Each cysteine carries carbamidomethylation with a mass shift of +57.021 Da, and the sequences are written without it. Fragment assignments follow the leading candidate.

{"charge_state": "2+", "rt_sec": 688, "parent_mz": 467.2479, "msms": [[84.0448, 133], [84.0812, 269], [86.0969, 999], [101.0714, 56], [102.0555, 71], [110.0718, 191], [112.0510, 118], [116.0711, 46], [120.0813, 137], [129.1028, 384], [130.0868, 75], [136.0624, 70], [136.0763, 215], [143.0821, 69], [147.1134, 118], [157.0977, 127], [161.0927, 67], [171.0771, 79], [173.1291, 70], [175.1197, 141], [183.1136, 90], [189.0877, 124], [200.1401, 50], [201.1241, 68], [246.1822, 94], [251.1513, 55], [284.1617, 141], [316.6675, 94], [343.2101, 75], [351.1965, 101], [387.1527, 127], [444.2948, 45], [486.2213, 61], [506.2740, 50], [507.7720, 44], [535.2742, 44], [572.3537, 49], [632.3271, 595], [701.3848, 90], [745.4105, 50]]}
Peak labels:
147.1134 y1 +K
246.1822 y2 +V
535.2742 y5 +SSD
632.3271 y6 +P
316.6675 y6++
745.4105 y7 +I
189.0877 b2 +ST
129.1028 y1-H2O
130.0868 y1-NH3
171.0771 b2-H2O
284.1617 b3-H2O
161.0927 a2
387.1527 internal-PSSD
486.2213 internal-PSSDV
84.0812 imm K-NH3
86.0969 imm L/I
Proposed sequence: STIPSSDVK, probability 99%
Monoisotopic mass: 932.4815 Da; Share of listed intensity explained: 61%; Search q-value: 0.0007; Observed mass: 932.481 Da

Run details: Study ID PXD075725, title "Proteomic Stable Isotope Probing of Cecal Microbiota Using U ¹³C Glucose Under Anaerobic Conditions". Recorded for this sample: organism: mouse cecal microbiota; treatment: 100% U-13C glucose labelling; medium: deoxygenated M9 medium with 0.3 g/L sodium thioglycolate; setting: anaerobic incubation. Enzyme used for proteolysis: trypsin. Instrument: Orbitrap Fusion Lumos, HCD.